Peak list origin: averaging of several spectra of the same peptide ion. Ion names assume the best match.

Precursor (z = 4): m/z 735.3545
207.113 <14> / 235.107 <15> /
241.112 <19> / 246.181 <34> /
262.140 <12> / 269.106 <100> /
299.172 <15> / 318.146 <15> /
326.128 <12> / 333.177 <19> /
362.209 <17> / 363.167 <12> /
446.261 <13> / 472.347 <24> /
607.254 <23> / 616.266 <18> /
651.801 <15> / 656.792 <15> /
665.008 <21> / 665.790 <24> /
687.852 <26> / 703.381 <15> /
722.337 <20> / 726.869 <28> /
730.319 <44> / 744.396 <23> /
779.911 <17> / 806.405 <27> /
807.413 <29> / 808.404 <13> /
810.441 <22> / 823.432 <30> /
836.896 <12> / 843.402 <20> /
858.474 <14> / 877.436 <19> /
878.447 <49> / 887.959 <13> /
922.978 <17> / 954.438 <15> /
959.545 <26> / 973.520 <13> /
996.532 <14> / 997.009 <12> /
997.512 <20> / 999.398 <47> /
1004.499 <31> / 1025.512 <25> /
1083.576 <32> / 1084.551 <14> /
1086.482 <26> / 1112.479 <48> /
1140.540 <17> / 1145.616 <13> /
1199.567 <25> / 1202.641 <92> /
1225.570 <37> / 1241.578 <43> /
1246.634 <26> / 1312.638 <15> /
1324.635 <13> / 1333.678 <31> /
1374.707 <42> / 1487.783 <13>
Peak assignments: 1025.512 y9 | 269.106 b2 +HM | 326.128 b3 +G | 999.398 b9 | 1112.479 b10 +L | 1225.570 b11 +I | 1324.635 b12 +V | 726.869 b13^2 +K | 1312.638 b25-H2O^2 | 241.112 a2
Match: HMGWTEAADLIVKGM[+15.9949]EGAIN[+0.9840]AKTVTYD
Conf.: good
Other contenders: none found
Modified residues: oxidation on M15 and deamidation on N20
Backbone bonds with an ion: 8 of 26
Protein: Isocitrate dehydrogenase [NADP] (icd, P08200)
Taxon: Escherichia coli

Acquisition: Sample organism: Escherichia coli. The peptide ions were fragmented by HCD.